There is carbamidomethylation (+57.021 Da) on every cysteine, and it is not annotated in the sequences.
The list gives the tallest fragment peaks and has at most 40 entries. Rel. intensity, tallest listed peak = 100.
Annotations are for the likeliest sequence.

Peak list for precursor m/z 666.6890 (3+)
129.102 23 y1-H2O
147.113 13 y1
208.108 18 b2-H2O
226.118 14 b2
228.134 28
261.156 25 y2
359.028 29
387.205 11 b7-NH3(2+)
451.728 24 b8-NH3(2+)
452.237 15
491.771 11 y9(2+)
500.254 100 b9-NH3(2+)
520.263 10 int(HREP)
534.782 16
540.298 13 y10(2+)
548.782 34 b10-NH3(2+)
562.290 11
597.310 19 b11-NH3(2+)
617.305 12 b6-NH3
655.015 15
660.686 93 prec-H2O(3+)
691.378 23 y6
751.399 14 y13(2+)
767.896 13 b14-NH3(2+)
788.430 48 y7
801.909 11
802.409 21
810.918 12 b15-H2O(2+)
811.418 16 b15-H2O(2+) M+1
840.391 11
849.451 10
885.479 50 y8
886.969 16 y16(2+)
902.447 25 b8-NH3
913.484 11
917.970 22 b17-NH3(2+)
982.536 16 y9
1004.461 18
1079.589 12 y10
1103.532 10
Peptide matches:
1. QPTGIHREPPPPPFSVNK [99%]
Monoisotopic mass: 1997.0483 Da | Mass error: -1.6 ppm | Matched intensity: 77% | Backbone bonds with an ion: 9 of 17 | Protein match: Inositol polyphosphate 5-phosphatase OCRL (OCRL, Q01968) | Location: 169-186 | Taxon: Homo sapiens | Measured neutral mass: 1997.045 Da | Order taken from the database: Q1-P2, T3-I5, H6-E8, P13-V16

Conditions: The biological material was derived from Homo sapiens. Fragmented by HCD.